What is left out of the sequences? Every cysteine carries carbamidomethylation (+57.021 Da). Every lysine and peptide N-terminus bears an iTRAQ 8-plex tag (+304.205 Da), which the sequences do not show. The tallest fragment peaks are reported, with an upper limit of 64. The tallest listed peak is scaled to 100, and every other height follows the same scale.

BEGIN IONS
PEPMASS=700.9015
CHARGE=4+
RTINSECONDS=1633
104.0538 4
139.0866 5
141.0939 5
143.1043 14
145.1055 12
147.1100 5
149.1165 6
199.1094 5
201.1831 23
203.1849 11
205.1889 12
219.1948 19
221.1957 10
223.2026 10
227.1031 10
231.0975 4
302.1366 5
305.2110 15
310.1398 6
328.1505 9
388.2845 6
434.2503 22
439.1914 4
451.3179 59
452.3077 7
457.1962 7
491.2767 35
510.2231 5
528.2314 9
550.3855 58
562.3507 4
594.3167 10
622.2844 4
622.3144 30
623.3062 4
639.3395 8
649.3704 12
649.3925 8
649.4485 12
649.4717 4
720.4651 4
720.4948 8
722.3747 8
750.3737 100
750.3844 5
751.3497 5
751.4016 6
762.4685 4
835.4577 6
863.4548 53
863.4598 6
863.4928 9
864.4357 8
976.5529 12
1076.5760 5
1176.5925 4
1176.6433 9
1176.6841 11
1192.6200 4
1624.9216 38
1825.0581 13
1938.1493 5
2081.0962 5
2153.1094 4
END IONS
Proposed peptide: EGMQLISEKPETEAVVK
Probability: 0.99
Also possible: -
Modified residues: only the fixed ones
Precursor mass error: -1.8 ppm
Explained intensity: 62%
Backbone bonds with an ion: 12 of 16
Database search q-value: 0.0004
Source protein: Spectrin beta chain (SPTBN1, A0ABI7VQT8)
Location: 1336-1352
Order taken from the database: S7-E8, P10-E13
Fragment annotation: {"451.3179": "y1", "550.3855": "y2", "649.4485": "y3", "720.4948": "y4", "1176.6841": "y8", "1825.0581": "y11", "1938.1493": "y12", "434.2503": "b1", "491.2767": "b2", "622.3144": "b3", "750.3737": "b4", "863.4598": "b5", "976.5529": "b6", "1192.6200": "b8", "1624.9216": "b9", "2081.0962": "b13", "1076.5760": "b14++", "594.3167": "a3", "199.1094": "internal-PE-CO", "227.1031": "internal-PE", "231.0975": "internal-ET", "302.1366": "internal-TEA", "310.1398": "internal-PET-H2O", "328.1505": "internal-PET", "457.1962": "internal-PETE", "528.2314": "internal-PETEA", "562.3507": "internal-EK", "762.4685": "internal-ISEK", "104.0538": "immonium M", "305.2110": "intact tag"}

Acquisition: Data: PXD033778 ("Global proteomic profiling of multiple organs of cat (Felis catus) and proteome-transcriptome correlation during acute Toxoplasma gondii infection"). Sample origin: Felis catus. Sample conditions: time: 7 days post-infection. Enzyme: trypsin. For these measurements the instrument was TripleTOF 5600.